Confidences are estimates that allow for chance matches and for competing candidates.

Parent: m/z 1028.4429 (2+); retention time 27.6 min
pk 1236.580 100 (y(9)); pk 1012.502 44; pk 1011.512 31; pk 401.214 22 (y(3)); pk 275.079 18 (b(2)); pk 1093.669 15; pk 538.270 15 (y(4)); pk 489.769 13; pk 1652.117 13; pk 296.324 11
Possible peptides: {"NC[Carbamidomethyl]EQC[Carbamidomethyl]KPFYYQHPER": "90%"}
Modifications: carbamidomethylation on C2 and carbamidomethylation on C5
Chemical formula: C89H126N26O27S2
Precursor mass error: -0.7 ppm
Bonds covered: 4 of 14
From protein: Laminin subunit beta-1 (LAMB1, P07942)
Taxon: Homo sapiens
Neutral mass: 2054.871 Da

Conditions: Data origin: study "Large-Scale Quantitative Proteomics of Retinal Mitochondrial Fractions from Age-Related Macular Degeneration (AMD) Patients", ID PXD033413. The sample derives from Homo sapiens. Experimental condition: material: retinal pigment epithelium, organelle-enriched fraction; clinical group: no AMD (Minnesota Grading System stage 1). Enzyme used for proteolysis: trypsin. Instrument | Orbitrap Fusion Lumos.